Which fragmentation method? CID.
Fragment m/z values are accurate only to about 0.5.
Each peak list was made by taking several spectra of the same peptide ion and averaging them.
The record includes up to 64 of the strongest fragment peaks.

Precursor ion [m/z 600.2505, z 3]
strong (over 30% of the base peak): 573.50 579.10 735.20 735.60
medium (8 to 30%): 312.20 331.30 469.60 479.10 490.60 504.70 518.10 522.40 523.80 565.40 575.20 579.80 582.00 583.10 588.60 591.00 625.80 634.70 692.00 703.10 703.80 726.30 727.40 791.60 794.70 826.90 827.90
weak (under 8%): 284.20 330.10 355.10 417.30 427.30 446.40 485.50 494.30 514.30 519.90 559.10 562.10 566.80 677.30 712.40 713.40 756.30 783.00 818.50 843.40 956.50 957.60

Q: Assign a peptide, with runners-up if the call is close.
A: {"C(+39.99)SVSDSHSPM(+15.99)HEDIAK": "99%"}

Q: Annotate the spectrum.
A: 331.30 y3; 446.40 y4; 575.20 y5; 712.40 y6; 956.50 y8; 479.10 y8^2+; 522.40 y9^2+; 591.00 y10^2+; 634.70 y11^2+; 692.00 y12^2+; 735.60 y13^2+; 523.80 y14^3+; 330.10 b3; 756.30 b7; 843.40 b8; 677.30 b12^2+; 791.60 b14^2+; 826.90 b15^2+; 582.00 y10-H2O^2+; 312.20 b3-H2O; 490.60 y13^3+ or b13^3+